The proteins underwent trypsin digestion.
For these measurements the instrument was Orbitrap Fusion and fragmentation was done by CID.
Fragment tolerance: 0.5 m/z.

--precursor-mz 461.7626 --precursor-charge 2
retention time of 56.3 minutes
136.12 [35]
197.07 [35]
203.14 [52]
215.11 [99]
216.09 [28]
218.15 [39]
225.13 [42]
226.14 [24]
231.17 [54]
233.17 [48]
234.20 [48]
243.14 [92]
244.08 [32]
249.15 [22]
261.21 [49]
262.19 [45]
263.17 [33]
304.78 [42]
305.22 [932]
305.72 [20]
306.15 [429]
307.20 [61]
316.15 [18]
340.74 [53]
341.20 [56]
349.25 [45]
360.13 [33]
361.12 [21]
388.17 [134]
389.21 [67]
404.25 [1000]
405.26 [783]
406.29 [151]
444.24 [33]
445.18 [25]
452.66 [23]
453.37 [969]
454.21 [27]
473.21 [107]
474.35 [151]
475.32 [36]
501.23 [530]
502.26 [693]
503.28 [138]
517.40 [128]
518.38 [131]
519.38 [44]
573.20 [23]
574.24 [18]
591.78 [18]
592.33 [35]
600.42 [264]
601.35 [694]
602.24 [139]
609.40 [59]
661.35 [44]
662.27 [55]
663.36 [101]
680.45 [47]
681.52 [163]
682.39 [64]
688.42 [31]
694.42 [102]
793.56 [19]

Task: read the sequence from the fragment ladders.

The precursor at m/z 461.7626, charge 2+, has a neutral mass of 921.511 Da.

Here is the y series, read from the C-terminus and starting from water plus a proton (19.018):
y2 218.15: +199.13 = a gap (could be A + K/Q, in either order)
y3 305.22: +87.07 = S
y4 404.25: +99.03 = V
y5 517.40: +113.15 = L/I
y6 680.45: +163.05 = Y
y7 793.56: +113.11 = L/I
Mass difference, last y ion to MH+: 128.96 = E

Putting the steps together: ELYLVS{199.13}. This is not a full sequence. Each L may be isoleucine.

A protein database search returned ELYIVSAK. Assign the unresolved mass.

- AK: calculated 199.132, observed 199.13
Whole peptide: calculated 921.517 Da, measured 921.511.

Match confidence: 0.99
Ions assigned: immonium Y 136.12, a2 215.11, y2 218.15, b2-H2O 225.13, b2 243.14, y3 305.22, y6(2+) 340.74, b3-H2O 388.17, y4 404.25, b4-H2O 501.23, y5 517.40, b5-H2O 600.42, y6-NH3 663.36, y6 680.45, y7 793.56